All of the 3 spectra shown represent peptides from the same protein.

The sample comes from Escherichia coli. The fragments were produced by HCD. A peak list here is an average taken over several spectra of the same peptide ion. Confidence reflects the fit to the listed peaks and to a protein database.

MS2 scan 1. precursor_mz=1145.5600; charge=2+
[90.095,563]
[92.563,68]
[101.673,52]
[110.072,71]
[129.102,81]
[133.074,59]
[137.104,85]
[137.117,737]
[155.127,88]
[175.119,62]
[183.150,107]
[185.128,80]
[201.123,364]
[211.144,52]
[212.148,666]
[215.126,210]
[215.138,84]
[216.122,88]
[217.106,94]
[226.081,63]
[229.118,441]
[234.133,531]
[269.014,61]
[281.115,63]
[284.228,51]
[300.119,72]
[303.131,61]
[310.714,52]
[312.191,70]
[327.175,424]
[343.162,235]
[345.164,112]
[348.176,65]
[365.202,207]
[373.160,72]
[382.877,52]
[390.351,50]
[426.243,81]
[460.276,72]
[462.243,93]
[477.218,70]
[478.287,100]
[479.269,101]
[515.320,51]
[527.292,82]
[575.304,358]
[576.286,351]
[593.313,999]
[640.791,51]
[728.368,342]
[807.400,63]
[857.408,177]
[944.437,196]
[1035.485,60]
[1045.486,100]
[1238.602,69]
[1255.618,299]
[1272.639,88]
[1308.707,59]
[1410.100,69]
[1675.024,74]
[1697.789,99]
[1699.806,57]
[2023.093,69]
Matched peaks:
| m/z | ion |
|---|---|
| 137.117 | y1-H2O+ |
| 155.127 | y1+ |
| 183.150 | internal-PI-CO |
| 201.123 | a2+ |
| 211.144 | internal-PI |
| 212.148 | y2+ |
| 215.138 | internal-IT |
| 229.118 | b2+ |
| 303.131 | internal-SNT |
| 312.191 | internal-PIT |
| 327.175 | y3+ |
| 343.162 | b3+ |
| 365.202 | internal-NK(+8)N |
| 426.243 | y4+ |
| 462.243 | b4-NH3+ |
| 479.269 | b4+ |
| 527.292 | y5+ |
| 575.304 | b5-H2O+ |
| 576.286 | b5-NH3+ |
| 593.313 | b5+ |
| 728.368 | y7+ |
| 857.408 | y8+ |
| 944.437 | y9+ |
| 1035.485 | b10+ |
| 1045.486 | y10+ |
| 1238.602 | y12-NH3+ |
| 1255.618 | y12+ |
| 1697.789 | y17+ |
Top candidate: VENK(+8)NPGNSSPITSESNTVDGK(+8)
Confidence: 0.99

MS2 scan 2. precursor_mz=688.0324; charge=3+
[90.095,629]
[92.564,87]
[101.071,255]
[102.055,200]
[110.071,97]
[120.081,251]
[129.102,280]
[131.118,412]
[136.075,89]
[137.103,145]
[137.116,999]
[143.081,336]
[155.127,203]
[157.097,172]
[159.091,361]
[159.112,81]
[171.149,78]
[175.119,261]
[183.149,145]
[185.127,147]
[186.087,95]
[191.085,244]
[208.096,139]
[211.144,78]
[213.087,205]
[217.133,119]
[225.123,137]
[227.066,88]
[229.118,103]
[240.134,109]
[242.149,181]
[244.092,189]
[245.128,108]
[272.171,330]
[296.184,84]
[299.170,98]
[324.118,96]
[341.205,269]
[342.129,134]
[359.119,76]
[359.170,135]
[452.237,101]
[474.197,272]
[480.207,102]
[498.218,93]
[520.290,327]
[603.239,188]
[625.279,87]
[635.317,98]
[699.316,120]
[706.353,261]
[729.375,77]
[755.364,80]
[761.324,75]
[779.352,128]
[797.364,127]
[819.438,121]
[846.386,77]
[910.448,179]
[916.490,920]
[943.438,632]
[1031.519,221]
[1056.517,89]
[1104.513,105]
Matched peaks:
| m/z | ion |
|---|---|
| 101.071 | imm. Q |
| 102.055 | imm. E |
| 120.081 | imm. F |
| 137.116 | y1-H2O+ |
| 155.127 | y1+ |
| 159.091 | imm. W |
| 225.123 | b2-NH3+ |
| 242.149 | b2+ |
| 299.170 | b3+ |
| 341.205 | y2+ |
| 452.237 | y3-H2O+ |
| 699.316 | y5+ |
| 846.386 | y6+ |
| 943.438 | y7+ |
| 1056.517 | y8+ |
Top candidate: IQGVETELK(+8)IPFNDEWK(+8)
Confidence: 0.99

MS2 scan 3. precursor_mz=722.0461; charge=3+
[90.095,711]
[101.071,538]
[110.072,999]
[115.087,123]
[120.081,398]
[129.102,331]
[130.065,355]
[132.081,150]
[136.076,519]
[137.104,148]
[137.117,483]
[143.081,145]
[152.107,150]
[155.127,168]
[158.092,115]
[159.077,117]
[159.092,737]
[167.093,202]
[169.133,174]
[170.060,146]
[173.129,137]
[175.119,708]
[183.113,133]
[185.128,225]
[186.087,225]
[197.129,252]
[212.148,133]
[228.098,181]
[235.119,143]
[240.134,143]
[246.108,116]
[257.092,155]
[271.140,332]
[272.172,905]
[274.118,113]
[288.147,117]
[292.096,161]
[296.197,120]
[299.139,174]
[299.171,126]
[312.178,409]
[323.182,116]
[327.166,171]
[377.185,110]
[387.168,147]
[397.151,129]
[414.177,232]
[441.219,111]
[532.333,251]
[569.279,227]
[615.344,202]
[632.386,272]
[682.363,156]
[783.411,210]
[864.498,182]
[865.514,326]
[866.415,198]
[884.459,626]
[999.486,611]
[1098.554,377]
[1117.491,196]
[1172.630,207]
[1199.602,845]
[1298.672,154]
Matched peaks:
| m/z | ion |
|---|---|
| 101.071 | imm. Q |
| 110.072 | imm. H |
| 158.092 | y1-NH3+ |
| 159.092 | imm. W |
| 175.119 | y1+ |
| 228.098 | internal-SGT-H2O |
| 246.108 | internal-SGT |
| 299.171 | b3+ |
| 312.178 | y2+ |
| 441.219 | y3+ |
| 569.279 | y4+ |
| 682.363 | y5+ |
| 783.411 | y6+ |
| 884.459 | y7+ |
| 999.486 | y8+ |
| 1098.554 | y9+ |
| 1199.602 | y10+ |
| 1298.672 | y11+ |
Top candidate: IGQK(+8)WSGTVTVDTTIQEHR
Confidence: 0.99

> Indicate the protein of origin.
Colicin I receptor (cirA, P17315).

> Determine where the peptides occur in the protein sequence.
IGQKWSGTVTVDTTIQEHR (160-178), VENKNPGNSSPITSESNTVDGK (299-320), IQGVETELKIPFNDEWK (528-544).

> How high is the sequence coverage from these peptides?
58 of 663 amino acid residues (9%).